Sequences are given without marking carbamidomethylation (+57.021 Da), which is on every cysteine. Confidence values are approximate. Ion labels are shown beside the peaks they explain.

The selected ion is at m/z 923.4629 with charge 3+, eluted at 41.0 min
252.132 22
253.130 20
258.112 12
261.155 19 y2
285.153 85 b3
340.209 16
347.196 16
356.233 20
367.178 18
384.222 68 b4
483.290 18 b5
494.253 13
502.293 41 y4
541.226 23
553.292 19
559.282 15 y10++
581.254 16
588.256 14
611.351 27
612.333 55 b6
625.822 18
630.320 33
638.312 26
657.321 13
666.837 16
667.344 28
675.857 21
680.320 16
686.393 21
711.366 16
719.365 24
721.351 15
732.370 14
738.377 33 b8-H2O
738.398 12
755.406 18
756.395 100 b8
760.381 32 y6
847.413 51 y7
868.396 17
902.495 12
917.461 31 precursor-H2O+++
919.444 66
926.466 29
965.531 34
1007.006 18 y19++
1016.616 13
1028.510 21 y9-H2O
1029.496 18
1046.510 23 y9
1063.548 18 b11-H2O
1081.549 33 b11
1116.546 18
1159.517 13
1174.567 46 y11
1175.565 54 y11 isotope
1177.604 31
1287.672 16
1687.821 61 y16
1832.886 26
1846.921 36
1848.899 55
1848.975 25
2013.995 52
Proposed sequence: VNAVVQ[+0.9840]GSPLDPATMIGAQASEEQLNK, 0.95
PTMs: deamidation on Q6
Precursor mass error: -1.1 ppm
Bond coverage: 13 of 26
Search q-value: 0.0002
Species: Caulobacter vibrioides
Measured neutral mass: 2767.367 Da
Residues the ladder does not order: V1-A3, G7-S8, P9-D11, P12-I16, Q19-A20, Q24-L25, N26-K27

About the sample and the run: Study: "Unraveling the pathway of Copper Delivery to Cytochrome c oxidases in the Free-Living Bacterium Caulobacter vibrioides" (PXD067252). Source organism: Caulobacter vibrioides NA1000. Digest: trypsin. Source instrument: timsTOF Pro.